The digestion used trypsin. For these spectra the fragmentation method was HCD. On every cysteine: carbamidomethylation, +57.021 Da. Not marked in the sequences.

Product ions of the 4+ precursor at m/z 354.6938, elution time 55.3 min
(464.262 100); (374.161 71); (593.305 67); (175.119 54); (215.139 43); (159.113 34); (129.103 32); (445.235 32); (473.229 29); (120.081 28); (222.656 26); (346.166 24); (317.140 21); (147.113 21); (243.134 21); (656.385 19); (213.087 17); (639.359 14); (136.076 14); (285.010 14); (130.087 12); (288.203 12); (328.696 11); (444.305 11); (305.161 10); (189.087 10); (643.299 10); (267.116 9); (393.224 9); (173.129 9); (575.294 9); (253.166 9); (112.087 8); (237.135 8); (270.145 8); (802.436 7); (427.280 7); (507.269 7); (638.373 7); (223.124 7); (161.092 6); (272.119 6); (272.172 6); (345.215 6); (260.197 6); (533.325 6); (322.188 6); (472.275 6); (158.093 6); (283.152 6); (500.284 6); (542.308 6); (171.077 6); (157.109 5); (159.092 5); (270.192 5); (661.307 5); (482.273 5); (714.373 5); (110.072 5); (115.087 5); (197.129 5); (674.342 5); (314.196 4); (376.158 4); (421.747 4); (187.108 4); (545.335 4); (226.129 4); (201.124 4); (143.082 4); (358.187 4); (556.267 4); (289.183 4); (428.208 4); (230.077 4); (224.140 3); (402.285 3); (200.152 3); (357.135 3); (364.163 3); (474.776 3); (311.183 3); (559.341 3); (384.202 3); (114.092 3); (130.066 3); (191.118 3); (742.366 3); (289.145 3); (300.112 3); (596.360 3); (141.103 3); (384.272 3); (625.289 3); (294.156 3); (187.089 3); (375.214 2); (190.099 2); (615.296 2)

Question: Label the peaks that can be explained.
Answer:
  112.087 imm(R-NH3)
  157.109 y1-H2O
  158.093 y1-NH3
  175.119 y1
  222.656 y3^2
  289.145 a2
  300.112 b2-NH3
  314.196 y2-NH3
  317.140 b2
  328.696 y5^2
  346.166 a3
  357.135 b3-NH3
  374.161 b3
  421.747 y7^2
  427.280 y3-NH3
  444.305 y3
  445.235 a4
  472.275 y8^2
  473.229 b4
  482.273 int. PDIR
  542.308 y4-NH3
  556.267 b5-H2O
  638.373 y5-H2O
  639.359 y5-NH3
  643.299 b6-H2O
  656.385 y5
  661.307 b6
  742.366 b7-H2O

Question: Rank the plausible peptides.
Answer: RCGVTSVPDIRR
P(correct): 99%
Lower-ranked matches: nothing close

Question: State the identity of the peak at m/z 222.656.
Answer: The peak at m/z 222.656 comes from y3^2, that is, the last 3 residues (IRR), charge 2+.

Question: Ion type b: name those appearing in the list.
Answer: b2, b3, b4 and b6.

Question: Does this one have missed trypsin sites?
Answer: Yes: after R1 and R11 (2 in all).